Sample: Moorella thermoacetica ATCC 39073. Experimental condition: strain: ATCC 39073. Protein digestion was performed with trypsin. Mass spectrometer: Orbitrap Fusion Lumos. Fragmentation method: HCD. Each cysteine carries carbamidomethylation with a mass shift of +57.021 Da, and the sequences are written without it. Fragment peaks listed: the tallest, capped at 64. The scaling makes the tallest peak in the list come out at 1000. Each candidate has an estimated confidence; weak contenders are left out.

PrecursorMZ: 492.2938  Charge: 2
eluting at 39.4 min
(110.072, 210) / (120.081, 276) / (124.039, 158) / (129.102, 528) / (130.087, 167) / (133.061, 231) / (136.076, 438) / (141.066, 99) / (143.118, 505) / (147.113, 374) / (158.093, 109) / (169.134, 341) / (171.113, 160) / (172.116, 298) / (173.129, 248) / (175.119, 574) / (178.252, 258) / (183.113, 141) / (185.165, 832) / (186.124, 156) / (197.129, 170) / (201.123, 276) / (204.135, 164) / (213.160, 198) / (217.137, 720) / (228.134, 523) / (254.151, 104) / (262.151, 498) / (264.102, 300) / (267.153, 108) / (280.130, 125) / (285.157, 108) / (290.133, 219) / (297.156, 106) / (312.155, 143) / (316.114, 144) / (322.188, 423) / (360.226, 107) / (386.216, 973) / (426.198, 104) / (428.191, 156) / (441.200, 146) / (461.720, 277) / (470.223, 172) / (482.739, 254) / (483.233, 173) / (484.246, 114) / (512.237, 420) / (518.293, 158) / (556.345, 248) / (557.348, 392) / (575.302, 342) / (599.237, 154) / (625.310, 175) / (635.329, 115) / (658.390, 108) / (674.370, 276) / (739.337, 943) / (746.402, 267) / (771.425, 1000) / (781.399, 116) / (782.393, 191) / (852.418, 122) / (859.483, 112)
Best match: VIPVDEAIK - secure, 98%
Mods: none | Mass error: +3.2 ppm | Intensity explained: 31% | Backbone bonds with an ion: 4 of 8 | Protein match: Pyruvate:ferredoxin oxidoreductase (Moth_0064, Q2RMD6) | Protein's organism: Moorella thermoacetica | Residues the ladder does not order: V1-I2, D5-I8
Matched peaks:
- y1-H2O, 129.102
- y1-NH3, 130.087
- y1, 147.113
- a2, 185.165
- b2, 213.160
- internal-PVD, 312.155
- internal-DEA, 316.114
- y7++, 386.216
- internal-PVDE, 441.200
- internal-PVDEA, 512.237
- y5, 575.302
- y6, 674.370
- y7, 771.425